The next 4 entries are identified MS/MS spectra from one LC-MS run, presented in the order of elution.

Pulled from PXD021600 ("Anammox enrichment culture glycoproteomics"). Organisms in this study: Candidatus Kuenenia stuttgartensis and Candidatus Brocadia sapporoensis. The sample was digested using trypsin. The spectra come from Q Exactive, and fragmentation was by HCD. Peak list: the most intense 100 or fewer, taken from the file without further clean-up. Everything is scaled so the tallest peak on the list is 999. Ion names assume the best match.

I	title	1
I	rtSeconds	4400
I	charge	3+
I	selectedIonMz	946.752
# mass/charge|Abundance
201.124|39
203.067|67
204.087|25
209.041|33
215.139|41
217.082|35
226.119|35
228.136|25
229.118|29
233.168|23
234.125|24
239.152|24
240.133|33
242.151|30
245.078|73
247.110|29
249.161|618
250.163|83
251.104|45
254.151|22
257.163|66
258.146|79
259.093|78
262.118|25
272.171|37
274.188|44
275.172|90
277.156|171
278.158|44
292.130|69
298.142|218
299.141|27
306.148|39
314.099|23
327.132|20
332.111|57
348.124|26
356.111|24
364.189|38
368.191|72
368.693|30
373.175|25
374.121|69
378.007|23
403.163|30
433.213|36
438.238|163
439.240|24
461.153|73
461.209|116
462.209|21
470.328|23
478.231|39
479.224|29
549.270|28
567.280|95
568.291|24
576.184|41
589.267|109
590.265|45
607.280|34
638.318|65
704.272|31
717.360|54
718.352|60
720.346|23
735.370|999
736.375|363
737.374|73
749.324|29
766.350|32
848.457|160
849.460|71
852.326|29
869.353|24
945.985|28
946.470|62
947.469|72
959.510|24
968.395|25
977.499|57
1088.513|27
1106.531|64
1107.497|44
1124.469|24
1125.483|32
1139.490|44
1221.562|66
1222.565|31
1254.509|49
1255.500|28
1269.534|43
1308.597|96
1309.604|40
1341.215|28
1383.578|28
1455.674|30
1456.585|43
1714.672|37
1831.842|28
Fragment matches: 203.067: int SD; 217.082: int DE-CO; 234.125: int NF-CO; 245.078: int DE; 249.161: a2; 250.163: a2 M+1; 251.104: int YS; 257.163: y2-H2O; 258.146: y2-NH3; 259.093: int EE; 262.118: int NF; 275.172: y2; 277.156: b2; 278.158: b2 M+1; 292.130: int YQ; 298.142: int PAE; 314.099: int SDE-H2O; 332.111: int SDE; 356.111: int DEE-H2O; 364.189: b3; 368.191: y6^2; 368.693: y6^2 M+1; 373.175: int EDK; 374.121: int DEE; 438.238: y3; 439.240: y3 M+1; 461.153: int SDEE; 461.209: b4-H2O; 462.209: b4-H2O M+1; 549.270: y4-H2O; 567.280: y4; 589.267: int PAEYQ; 590.265: int PAEYQ M+1; 638.318: y5; 717.360: y6-H2O; 718.352: y6-NH3; 735.370: y6; 736.375: y6 M+1; 737.374: y6 M+2; 848.457: y7; 849.460: y7 M+1; 852.326: b7; 977.499: y8; 1106.531: y9; 1107.497: y19-NH3^2; 1221.562: y10; 1222.565: y10 M+1; 1269.534: b11; 1308.597: y11; 1309.604: y11 M+1; 1383.578: b12; 1455.674: y12
Sequence: IYSDEEDKTGMNFSDEEIPAEYQK
Match confidence: very strong
Could also be: -
Formula: C122H180N28O48S
Theoretical neutral mass: 2837.2226 Da
Organism: Kuenenia stuttgartiensis

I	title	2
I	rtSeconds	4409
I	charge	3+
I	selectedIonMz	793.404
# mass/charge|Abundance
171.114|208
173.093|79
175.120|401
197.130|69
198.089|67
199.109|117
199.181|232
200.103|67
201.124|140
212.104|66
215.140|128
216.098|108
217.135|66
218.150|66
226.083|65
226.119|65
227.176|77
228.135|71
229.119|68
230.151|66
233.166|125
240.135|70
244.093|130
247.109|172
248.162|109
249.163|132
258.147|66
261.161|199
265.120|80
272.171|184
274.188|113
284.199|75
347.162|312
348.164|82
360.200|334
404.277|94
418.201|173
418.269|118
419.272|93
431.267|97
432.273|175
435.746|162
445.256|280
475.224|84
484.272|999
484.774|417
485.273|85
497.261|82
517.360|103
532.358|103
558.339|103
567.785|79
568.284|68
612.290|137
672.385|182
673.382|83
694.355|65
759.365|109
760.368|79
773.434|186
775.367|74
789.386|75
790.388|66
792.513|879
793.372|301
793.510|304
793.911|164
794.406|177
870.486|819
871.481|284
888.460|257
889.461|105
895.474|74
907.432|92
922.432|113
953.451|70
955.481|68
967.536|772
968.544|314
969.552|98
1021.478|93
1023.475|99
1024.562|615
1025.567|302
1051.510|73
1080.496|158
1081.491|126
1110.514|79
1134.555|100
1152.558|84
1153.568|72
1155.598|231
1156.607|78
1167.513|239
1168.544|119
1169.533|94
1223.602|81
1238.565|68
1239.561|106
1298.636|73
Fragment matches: 171.114: b2; 173.093: int TA; 175.120: y1; 198.089: int TN-H2O; 199.109: int PT; 201.124: int EV-CO; 216.098: int TN; 228.135: int NI; 229.119: int EV; 230.151: int TK; 240.135: int KE-H2O; 247.109: int YT-H2O; 258.147: int KE; 265.120: int YT; 274.188: y2; 435.746: y8^2; 445.256: y4; 484.272: y9^2; 484.774: y9^2 M+1; 485.273: y9^2 M+2; 558.339: y5; 567.785: b10-H2O^2; 568.284: b10-H2O^2 M+1; 672.385: y6; 673.382: y6 M+1; 773.434: y7; 789.386: b7; 790.388: b7 M+1; 870.486: y8; 888.460: b8; 889.461: b8 M+1; 967.536: y9; 968.544: y9 M+1; 969.552: y9 M+2; 1024.562: y10; 1025.567: y10 M+1; 1051.510: b9; 1134.555: b10-H2O; 1152.558: b10; 1153.568: b10 M+1; 1155.598: y11; 1156.607: y11 M+1; 1223.602: b11
Sequence: IGMTKEEVYTAMGPPTNIGNVR
Match confidence: very strong
Could also be: -
Formula: C102H168N28O33S2
Theoretical neutral mass: 2377.1770 Da
Organism: Kuenenia stuttgartiensis

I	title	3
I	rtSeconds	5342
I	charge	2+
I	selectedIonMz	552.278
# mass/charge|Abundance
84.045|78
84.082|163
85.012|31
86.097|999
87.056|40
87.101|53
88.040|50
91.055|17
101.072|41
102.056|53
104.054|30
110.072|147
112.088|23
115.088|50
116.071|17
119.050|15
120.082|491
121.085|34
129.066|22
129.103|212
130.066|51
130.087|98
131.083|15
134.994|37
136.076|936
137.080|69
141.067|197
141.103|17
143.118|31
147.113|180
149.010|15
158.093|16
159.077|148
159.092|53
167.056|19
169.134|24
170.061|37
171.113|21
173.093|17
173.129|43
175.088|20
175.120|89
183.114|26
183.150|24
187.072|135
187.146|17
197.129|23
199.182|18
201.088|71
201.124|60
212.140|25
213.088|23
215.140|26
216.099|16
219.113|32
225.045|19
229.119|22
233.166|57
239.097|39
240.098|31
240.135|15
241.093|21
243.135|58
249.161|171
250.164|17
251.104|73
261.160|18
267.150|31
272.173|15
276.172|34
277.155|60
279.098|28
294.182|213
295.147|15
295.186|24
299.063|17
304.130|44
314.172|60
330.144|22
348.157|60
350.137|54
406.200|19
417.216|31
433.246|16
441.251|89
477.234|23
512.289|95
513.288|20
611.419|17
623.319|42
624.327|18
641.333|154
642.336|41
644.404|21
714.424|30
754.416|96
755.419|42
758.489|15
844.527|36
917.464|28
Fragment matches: 84.045: immonium E-H2O; 84.082: immonium K-NH3; 86.097: immonium L/I; 87.101: immonium L/I M+1; 88.040: immonium D; 102.056: immonium E; 120.082: immonium F; 121.085: immonium F M+1; 129.103: y1-H2O; 130.087: y1-NH3; 136.076: immonium Y; 137.080: immonium Y M+1; 147.113: y1; 159.077: a2; 173.093: int EA-CO; 187.072: b2; 201.088: int EA; 215.140: int IE-CO; 219.113: int AF; 243.135: int IE; 251.104: int DY-CO; 267.150: int FF-CO; 276.172: y2-H2O; 277.155: y2-NH3; 279.098: int DY; 294.182: y2; 295.147: int FF; 295.186: y2 M+1; 314.172: int IEA; 330.144: int EAF-H2O; 348.157: int EAF; 350.137: b3; 406.200: int YIE; 441.251: y3; 477.234: int YIEA; 512.289: y4; 513.288: y4 M+1; 623.319: y5-H2O; 624.327: y5-H2O M+1; 641.333: y5; 642.336: y5 M+1; 754.416: y6; 755.419: y6 M+1
Sequence: ADYIEAFFK
Match confidence: very strong
Could also be: -
Formula: C54H74N10O15
Theoretical neutral mass: 1102.5335 Da

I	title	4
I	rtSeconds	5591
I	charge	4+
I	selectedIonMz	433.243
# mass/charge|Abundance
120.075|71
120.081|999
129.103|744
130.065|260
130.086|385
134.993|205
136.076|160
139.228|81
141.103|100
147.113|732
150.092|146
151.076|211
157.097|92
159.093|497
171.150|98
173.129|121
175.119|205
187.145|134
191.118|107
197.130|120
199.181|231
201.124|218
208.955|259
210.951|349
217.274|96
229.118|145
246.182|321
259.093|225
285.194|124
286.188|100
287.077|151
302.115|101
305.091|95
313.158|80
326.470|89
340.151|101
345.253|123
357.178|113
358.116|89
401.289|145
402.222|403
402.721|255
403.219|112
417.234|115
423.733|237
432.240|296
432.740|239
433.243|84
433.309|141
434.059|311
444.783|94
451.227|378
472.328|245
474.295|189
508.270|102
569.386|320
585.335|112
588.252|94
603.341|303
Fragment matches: 129.103: y1-H2O; 130.086: y1-NH3; 147.113: y1; 159.093: immonium W; 173.129: y3^2; 246.182: y2; 345.253: y3; 433.243: precursor^4; 451.227: b7^2; 474.295: y4; 585.335: y5-H2O; 603.341: y5
Sequence: KDKEVWDILEEVVK
Match confidence: strong
Could also be: -
Formula: C79H128N18O25
Theoretical neutral mass: 1728.9298 Da
Organism: Kuenenia stuttgartiensis